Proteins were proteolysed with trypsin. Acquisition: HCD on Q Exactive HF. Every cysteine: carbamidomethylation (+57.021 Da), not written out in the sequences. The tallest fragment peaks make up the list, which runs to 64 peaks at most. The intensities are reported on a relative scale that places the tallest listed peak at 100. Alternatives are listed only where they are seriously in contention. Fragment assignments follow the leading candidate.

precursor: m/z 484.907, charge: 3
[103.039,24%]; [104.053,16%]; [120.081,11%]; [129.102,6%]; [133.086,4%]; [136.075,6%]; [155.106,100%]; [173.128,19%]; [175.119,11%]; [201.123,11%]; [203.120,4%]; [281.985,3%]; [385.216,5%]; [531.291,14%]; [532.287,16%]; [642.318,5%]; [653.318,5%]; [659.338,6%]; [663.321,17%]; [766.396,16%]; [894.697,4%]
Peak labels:
- b5, 663.321
- immonium M, 104.053
- b4, 532.287
- y4, 531.291
- immonium F, 120.081
- y1, 175.119
- y5, 659.338
- b3, 385.216
- y5-NH3, 642.318
Shortlist: {"RLDFMMQELNR": "99%"}
Modified residues: none
Chemical formula: C61H101N19O18S2
Monoisotopic mass: 1451.7013 Da
Backbone bonds with an ion: 6 of 10
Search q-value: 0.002